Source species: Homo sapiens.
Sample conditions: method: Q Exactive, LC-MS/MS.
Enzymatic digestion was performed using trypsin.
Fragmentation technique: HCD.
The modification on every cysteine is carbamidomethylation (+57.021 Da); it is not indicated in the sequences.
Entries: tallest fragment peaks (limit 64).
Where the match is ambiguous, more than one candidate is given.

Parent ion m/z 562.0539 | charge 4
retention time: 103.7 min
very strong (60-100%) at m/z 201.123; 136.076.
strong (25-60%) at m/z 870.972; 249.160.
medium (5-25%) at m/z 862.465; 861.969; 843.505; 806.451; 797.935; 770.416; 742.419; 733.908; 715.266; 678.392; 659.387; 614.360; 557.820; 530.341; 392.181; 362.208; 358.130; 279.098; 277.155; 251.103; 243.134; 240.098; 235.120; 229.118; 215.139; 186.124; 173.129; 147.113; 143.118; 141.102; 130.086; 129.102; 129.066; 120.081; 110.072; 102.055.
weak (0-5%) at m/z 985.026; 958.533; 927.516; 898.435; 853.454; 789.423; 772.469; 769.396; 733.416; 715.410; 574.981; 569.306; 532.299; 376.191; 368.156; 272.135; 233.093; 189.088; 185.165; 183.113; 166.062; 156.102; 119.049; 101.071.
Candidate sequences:
1) LYDIEQQQIRN(+0.98)ALENIRK: confident
Modified residues: deamidation on N11
Chemical formula: C97H161N29O32
Monoisotopic mass: 2244.1862 Da
Error: +0.1 ppm
Explained intensity: 73%
Bond coverage: 14 of 17
Neutral mass: 2244.186 Da
Order taken from the database: L1-Y2, N15-R17
Ions assigned: Imm-Q = 101.071 | Imm-E = 102.055 | y1-H2O = 129.102 | y1-NH3 = 130.086 | Imm-Y = 136.076 | y1 = 147.113 | internal DI-CO = 201.123 | internal IE-CO = 215.139 | internal DI = 229.118 | internal IE = 243.134 | a2 = 249.160 | internal YD-CO = 251.103 | internal RN(+0.98) = 272.135 | b2 = 277.155 | internal YD = 279.098 | b3 = 392.181 | y4 = 530.341 | y9(2+) = 557.820 | y10(2+) = 614.360 | y5 = 659.387 | y11(2+) = 678.392 | y12-H2O(2+) = 733.416 | y12-NH3(2+) = 733.908 | y12(2+) = 742.419 | y6 = 772.469 | y13-NH3(2+) = 797.935 | y13(2+) = 806.451 | y7 = 843.505 | y14-H2O(2+) = 861.969 | y14-NH3(2+) = 862.465 | y14(2+) = 870.972 | y15(2+) = 927.516 | y8 = 958.533 | y16(2+) = 985.026